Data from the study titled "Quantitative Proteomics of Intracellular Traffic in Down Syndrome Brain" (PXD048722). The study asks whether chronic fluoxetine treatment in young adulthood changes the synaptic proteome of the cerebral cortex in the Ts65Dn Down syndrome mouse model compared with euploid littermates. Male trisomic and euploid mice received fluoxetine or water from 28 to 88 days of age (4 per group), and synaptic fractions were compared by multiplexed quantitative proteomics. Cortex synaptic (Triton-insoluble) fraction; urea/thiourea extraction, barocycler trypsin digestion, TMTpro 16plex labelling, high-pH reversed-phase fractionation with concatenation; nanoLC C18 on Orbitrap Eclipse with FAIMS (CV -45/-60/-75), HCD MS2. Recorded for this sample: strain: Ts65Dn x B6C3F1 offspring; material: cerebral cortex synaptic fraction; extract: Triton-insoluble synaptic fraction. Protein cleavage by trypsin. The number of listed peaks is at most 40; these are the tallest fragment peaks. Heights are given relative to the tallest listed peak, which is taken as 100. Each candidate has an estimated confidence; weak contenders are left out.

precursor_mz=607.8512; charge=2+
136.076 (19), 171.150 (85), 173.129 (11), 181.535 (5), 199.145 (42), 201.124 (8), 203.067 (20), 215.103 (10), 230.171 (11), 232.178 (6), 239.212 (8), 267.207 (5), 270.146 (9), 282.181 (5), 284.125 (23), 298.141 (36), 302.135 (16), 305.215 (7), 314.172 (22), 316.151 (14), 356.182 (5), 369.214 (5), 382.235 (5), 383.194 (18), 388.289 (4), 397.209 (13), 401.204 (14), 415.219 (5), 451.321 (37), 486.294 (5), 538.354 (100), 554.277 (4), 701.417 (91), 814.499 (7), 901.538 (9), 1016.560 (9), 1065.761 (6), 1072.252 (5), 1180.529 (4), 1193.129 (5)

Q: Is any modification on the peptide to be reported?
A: The answer is yes: a TMTpro tag on K8.

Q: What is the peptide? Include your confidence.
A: VVDSLYSK[TMTpro] - 99%

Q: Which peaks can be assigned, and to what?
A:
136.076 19 immonium Y
171.150 85 a2
173.129 11 internal SL-CO
181.535 5 n/a
199.145 42 b2
201.124 8 internal SL
203.067 20 internal DS
215.103 10 internal VD
230.171 11 n/a
232.178 6 n/a
239.212 8 n/a
267.207 5 n/a
270.146 9 n/a
282.181 5 n/a
284.125 23 internal VDS-H2O
298.141 36 internal DSL-H2O
302.135 16 internal VDS
305.215 7 intact tag
314.172 22 b3
316.151 14 internal DSL
356.182 5 n/a
369.214 5 n/a
382.235 5 n/a
383.194 18 b4-H2O
388.289 4 n/a
397.209 13 n/a
401.204 14 b4
415.219 5 internal VDSL
451.321 37 y1
486.294 5 n/a
538.354 100 y2
554.277 4 n/a
701.417 91 y3
814.499 7 y4
901.538 9 y5
1016.560 9 y6
1065.761 6 n/a
1072.252 5 n/a
1180.529 4 n/a
1193.129 5 n/a

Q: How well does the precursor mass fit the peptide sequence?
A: Referenced to the computed m/z of 607.8512, the error is 0.0 ppm.